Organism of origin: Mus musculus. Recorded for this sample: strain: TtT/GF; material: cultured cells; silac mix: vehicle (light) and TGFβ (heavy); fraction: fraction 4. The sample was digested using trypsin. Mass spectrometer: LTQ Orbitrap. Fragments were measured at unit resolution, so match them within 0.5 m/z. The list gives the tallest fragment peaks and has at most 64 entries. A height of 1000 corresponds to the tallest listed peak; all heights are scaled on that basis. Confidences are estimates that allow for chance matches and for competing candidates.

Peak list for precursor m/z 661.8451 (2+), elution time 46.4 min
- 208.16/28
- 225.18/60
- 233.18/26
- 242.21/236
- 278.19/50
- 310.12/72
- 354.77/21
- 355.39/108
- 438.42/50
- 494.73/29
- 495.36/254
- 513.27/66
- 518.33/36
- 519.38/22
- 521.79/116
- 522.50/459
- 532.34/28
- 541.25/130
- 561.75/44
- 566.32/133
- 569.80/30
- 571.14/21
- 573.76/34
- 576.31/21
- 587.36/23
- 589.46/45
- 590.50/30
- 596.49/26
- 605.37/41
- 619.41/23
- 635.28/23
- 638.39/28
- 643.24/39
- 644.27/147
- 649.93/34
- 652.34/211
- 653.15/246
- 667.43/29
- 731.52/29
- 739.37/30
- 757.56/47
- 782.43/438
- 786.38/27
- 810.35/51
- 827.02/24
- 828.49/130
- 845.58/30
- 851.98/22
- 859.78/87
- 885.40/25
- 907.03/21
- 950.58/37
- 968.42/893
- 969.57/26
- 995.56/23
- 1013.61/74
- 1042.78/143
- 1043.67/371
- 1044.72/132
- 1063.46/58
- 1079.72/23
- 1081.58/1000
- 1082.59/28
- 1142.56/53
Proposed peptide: LQIWDTAGQER(+6)
Reliability: uncertain, 45%
Lower-ranked matches: LQLWDTAGQER(+6) - uncertain, 45%
I/L variants: identical fragment masses.
Measured neutral mass: 1321.676 Da
Peak labels, taking the likeliest candidate: 310.12 y2, 438.42 y3, 495.36 y4, 566.32 y5, 667.43 y6, 782.43 y7, 968.42 y8, 1081.58 y9, 605.37 y10++, 242.21 b2, 355.39 b3, 757.56 b6, 828.49 b7, 885.40 b8, 1013.61 b9, 1142.56 b10, 950.58 y8-H2O, 225.18 b2-NH3, 638.39 b5-H2O, 739.37 b6-H2O, 995.56 b9-H2O, 513.27 a4, 541.25 b4 or y9++, 653.15 p-H2O++, 969.57 y8 13C, 1082.59 y9 13C